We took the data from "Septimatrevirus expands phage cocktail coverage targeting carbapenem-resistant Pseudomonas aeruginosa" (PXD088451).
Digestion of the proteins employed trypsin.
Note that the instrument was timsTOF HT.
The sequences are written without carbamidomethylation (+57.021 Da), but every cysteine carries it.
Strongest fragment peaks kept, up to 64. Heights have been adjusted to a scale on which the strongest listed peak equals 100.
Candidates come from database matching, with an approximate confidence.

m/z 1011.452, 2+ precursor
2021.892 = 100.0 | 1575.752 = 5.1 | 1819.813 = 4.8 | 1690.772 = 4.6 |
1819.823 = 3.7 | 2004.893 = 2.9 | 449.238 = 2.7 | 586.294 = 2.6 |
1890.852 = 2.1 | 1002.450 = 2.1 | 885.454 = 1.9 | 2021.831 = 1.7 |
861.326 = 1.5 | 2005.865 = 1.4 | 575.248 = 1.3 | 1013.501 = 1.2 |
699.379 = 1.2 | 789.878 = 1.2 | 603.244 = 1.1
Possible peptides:
  MAEN[Deamidated]GVEEFEWLHSSAGK (99%)
Modifications: deamidation on N4; Chemical formula: C88H128N22O31S; Explained intensity: 92%; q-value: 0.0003; Protein match: Minor capsid protein (A0A6M4B9U3); Position in protein: 215-232
Fragment ions:
  449.24 y5+
  586.29 y6+
  699.38 y7+
  885.45 y8+
  1575.75 y14+
  1690.77 y15+
  1819.81 y16+
  1890.85 y17+
  603.24 b6+
  861.33 b8+
  575.25 a6+
  1002.45 prec-H2O++
  2021.89 prec+